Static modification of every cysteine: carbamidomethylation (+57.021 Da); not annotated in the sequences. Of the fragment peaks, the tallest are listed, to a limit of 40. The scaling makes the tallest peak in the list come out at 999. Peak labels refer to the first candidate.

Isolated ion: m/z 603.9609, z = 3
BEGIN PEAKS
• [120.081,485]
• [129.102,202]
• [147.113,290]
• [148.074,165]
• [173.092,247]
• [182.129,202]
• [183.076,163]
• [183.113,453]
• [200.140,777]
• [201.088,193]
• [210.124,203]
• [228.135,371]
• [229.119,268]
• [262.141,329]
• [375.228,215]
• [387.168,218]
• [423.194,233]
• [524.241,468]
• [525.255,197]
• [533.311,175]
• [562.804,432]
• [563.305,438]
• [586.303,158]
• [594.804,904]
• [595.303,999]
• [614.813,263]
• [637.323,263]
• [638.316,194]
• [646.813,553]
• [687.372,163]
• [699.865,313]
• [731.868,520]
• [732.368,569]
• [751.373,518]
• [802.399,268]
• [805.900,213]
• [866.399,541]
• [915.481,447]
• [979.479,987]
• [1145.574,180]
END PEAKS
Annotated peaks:
  147.113 y1
  262.141 y2
  375.228 y3
  1145.574 y10
  646.813 y11++
  731.868 y13++
  201.088 b2
  129.102 y1-H2O
  614.813 y11-CH4SO++
  699.865 y13-CH4SO++
  183.076 b2-H2O
  387.168 b4-H2O
  173.092 a2
  120.081 imm(F)
  732.368 y13++ isotope
Interpretation: EAFGIM[+15.9949]DQNKDGIIDK (confidence 90%)
Modifications: oxidation on M6 | Chemical formula: C77H124N20O28S | Theoretical neutral mass: 1808.8615 Da | Cleavages seen: 7 of 15 | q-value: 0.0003 | Measured neutral mass: 1808.861 Da

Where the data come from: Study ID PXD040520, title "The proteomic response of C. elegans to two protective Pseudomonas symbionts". Sample species: Caenorhabditis elegans. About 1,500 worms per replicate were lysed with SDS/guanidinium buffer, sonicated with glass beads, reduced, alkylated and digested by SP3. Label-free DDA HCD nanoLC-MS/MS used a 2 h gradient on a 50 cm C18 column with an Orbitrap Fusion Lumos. Conditions of this sample: material: whole body; genotype: wild type; treatment: Escherichia coli OP50 (control); time: 12 h post L4 (young adult); medium: peptone-free medium plates. The digestion used trypsin. The mass spectrometer used was Orbitrap Fusion Lumos, with HCD as the fragmentation method.